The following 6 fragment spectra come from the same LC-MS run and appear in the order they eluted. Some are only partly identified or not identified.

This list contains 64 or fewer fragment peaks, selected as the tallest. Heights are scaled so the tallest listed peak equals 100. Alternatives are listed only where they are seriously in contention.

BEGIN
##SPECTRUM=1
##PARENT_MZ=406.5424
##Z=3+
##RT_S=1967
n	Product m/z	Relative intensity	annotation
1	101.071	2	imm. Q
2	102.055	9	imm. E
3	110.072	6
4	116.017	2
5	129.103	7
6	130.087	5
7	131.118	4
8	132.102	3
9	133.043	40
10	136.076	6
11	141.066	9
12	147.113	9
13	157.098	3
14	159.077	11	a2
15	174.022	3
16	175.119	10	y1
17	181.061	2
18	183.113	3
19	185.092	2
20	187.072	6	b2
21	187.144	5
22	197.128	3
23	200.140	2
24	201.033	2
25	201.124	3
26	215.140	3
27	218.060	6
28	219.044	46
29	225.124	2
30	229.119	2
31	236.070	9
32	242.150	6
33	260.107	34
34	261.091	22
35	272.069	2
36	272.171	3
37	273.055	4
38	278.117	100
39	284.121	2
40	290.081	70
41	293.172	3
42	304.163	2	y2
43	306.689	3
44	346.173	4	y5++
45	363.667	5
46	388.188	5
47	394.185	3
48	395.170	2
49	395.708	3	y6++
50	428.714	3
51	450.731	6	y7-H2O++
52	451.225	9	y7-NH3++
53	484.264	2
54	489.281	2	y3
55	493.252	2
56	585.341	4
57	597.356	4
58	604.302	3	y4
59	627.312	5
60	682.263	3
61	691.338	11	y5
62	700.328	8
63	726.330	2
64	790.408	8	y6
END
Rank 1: GELQVSDK[Carbamidomethyl]ER
ID confidence: uncertain

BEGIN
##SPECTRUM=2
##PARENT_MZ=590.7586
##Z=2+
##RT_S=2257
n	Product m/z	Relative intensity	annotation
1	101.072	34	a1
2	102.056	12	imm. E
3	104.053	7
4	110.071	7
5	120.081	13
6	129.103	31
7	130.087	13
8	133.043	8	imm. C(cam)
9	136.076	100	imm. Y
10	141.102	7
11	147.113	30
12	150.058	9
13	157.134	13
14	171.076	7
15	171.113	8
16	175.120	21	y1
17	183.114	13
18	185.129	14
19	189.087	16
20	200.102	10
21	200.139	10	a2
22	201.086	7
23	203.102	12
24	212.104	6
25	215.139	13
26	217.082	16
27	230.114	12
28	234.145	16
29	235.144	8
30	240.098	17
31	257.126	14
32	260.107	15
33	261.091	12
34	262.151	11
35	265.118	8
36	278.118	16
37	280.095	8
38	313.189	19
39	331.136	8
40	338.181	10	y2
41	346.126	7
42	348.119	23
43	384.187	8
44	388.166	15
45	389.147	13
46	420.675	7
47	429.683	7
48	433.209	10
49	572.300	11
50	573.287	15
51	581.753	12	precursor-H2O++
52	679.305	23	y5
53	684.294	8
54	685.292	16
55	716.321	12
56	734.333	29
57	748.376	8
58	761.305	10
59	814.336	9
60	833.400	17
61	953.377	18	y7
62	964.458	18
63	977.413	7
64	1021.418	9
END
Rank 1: QVNC[Carbamidomethyl]PDEYR
ID confidence: uncertain
Lower-ranked matches: TDEPM[Oxidation]EVESK (outside chance)

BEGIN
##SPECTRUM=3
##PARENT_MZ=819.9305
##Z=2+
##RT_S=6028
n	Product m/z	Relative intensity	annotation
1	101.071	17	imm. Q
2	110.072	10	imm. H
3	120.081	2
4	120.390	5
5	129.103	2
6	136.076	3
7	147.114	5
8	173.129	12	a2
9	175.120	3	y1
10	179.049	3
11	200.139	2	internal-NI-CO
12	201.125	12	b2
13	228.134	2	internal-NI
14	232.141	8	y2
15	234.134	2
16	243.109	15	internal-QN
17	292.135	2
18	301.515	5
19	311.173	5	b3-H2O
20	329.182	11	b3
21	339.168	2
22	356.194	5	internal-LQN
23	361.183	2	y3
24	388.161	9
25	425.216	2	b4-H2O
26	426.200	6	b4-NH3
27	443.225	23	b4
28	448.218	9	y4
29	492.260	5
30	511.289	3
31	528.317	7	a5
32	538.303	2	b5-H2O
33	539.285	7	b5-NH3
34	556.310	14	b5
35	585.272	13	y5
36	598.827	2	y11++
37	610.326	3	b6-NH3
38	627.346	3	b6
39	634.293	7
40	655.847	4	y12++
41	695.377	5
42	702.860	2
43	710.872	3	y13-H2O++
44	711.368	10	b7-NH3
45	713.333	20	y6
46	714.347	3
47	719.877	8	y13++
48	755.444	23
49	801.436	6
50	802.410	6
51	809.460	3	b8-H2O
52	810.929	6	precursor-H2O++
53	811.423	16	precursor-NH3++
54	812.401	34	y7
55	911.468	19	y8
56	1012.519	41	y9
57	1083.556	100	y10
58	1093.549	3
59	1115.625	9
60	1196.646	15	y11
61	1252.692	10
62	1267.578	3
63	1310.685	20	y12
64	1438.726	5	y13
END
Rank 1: SLQNIATVVQHSEGR
ID confidence: secure

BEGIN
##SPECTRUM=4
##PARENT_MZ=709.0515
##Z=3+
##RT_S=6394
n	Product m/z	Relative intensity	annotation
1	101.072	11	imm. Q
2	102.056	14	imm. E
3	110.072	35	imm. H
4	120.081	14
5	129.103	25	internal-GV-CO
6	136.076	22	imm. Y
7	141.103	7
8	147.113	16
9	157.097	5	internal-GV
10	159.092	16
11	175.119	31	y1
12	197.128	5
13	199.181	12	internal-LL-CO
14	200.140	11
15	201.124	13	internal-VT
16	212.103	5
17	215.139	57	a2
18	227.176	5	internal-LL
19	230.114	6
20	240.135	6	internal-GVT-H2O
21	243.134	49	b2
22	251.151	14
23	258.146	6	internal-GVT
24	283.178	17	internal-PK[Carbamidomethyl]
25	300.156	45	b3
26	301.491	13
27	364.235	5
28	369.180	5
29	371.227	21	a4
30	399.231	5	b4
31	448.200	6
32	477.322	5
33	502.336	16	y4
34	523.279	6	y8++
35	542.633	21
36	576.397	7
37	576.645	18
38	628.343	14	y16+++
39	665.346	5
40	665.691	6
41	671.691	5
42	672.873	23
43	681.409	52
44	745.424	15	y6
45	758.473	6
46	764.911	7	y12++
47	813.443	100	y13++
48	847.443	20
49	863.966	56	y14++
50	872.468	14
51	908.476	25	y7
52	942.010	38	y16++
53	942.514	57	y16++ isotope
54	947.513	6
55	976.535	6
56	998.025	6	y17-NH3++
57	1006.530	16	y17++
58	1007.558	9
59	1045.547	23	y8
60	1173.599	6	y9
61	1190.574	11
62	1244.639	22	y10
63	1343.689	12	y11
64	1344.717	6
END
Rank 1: LEGVTPK[Carbamidomethyl]VAQHYQDTLLR
ID confidence: probable

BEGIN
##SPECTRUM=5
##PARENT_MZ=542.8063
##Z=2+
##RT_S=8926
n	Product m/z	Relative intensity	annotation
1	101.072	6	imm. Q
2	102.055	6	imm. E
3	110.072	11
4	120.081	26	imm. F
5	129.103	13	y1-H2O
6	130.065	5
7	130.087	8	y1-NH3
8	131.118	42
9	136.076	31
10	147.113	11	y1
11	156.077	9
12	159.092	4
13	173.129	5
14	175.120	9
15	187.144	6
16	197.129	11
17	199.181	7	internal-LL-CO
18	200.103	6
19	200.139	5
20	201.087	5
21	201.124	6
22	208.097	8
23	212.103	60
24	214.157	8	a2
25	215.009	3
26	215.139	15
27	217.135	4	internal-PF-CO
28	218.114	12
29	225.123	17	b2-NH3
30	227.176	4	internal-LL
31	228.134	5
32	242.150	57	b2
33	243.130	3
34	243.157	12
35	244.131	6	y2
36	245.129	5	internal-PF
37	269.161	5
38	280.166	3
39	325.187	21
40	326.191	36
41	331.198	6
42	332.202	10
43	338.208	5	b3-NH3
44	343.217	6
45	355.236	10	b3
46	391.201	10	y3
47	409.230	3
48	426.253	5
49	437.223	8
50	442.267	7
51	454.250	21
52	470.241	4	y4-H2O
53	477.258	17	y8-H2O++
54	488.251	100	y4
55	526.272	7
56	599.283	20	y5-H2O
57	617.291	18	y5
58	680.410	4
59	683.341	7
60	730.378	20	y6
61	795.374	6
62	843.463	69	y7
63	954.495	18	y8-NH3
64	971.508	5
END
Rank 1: LQLLEPFD[Dehydrated]K
ID confidence: probable

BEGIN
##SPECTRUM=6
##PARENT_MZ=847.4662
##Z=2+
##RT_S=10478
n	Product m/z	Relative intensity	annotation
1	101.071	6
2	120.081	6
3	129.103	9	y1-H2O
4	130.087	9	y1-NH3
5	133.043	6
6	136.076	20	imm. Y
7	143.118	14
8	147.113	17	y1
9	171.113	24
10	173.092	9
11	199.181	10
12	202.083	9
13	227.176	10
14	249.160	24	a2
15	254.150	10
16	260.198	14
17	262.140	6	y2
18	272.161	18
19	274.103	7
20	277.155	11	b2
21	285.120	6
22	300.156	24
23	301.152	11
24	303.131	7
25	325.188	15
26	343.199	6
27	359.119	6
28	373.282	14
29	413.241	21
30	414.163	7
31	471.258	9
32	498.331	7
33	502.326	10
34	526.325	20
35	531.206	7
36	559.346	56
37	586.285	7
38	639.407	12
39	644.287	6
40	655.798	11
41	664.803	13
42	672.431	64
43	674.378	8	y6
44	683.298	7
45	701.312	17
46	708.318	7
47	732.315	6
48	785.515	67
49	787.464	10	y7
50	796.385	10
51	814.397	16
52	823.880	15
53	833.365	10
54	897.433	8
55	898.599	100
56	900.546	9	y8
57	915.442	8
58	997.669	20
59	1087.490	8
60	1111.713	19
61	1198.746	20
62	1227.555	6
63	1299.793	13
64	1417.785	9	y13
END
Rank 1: IYTDTSLLLADIIDK
ID confidence: probable

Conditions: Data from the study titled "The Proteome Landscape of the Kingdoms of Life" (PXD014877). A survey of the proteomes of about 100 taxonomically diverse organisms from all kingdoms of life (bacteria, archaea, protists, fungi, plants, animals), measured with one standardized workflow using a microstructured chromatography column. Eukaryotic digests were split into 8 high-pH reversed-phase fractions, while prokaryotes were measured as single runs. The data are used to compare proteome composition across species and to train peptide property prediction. Proteins were proteolysed with trypsin. MS/MS on Q Exactive, fragmentation by HCD.